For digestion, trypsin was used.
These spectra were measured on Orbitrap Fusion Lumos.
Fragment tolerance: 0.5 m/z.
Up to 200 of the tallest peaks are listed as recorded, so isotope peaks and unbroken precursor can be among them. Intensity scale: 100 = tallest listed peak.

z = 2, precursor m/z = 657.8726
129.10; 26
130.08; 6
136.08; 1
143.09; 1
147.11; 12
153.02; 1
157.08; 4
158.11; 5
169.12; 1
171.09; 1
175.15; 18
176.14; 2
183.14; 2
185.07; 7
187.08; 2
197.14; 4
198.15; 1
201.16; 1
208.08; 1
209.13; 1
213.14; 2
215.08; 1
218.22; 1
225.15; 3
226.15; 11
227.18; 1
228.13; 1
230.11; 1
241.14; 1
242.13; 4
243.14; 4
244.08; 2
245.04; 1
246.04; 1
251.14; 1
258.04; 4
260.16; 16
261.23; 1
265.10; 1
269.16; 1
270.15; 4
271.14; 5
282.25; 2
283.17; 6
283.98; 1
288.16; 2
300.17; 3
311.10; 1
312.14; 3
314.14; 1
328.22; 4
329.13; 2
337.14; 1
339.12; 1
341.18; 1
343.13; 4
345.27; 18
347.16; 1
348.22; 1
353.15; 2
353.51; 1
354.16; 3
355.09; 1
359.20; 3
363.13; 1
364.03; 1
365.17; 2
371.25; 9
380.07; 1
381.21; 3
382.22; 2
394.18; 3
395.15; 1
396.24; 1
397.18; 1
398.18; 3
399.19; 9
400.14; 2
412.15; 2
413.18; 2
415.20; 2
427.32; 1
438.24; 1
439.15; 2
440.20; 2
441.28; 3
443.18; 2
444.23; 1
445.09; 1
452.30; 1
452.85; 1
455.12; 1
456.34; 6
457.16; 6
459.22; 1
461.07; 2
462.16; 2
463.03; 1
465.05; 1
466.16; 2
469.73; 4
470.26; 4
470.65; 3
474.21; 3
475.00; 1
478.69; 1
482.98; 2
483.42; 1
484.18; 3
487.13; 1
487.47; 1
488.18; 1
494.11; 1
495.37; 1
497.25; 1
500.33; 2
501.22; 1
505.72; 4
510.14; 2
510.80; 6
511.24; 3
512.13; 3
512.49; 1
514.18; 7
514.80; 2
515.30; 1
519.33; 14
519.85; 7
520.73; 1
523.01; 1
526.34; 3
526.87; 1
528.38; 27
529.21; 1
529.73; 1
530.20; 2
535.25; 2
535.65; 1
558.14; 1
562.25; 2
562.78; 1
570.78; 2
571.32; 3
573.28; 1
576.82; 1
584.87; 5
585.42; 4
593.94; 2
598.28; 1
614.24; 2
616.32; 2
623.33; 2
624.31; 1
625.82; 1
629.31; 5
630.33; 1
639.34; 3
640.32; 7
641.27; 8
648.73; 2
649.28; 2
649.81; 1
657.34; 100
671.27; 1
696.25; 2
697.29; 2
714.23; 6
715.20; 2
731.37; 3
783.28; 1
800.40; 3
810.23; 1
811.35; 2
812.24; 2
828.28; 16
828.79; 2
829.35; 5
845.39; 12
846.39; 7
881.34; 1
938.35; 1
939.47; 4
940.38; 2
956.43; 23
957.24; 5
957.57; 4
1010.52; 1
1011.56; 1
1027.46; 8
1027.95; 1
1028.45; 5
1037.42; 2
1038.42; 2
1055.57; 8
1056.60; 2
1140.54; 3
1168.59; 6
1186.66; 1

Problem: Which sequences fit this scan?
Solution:
1. RLEEEGNKVLK - high, 99%

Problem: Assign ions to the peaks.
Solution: 528.38 [b_4 or b_9++]; 129.10 [a_1]; 956.43 [b_8]; 828.28 [b_7]; 260.16 [y_2]; 147.11 [y_1]; 371.25 [a_3]; 399.19 [b_3]; 1055.57 [b_9]; 1027.46 [y_9-H2O or a_9]; 714.23 [b_6]; 1168.59 [b_10]; 957.24 [b_8 isotope]; 629.31 [a_5]; 470.26 [y_4-NH3]; 270.15 [b_2]; 939.47 [b_8-NH3]; 359.20 [y_3]; 800.40 [a_7]; 394.18 [y_7++]; 511.24 [b_4-NH3]; 639.34 [b_5-H2O]; 381.21 [b_3-H2O]; 811.35 [b_7-NH3]; 500.33 [a_4]; 1056.60 [b_9 isotope]; 715.20 [b_6 isotope]; 940.38 [b_8-NH3 isotope]; 400.14 [b_3 isotope]; 697.29 [b_6-NH3]; 341.18 [y_3-H2O]

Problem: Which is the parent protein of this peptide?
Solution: Glutamate-pyruvate aminotransferase AlaA (alaA, P0A959), residues 27 to 37.

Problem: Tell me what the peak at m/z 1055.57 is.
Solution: You are looking at b_9 at m/z 1055.57, which corresponds to the first 9 residues (RLEEEGNKV), charge 1+.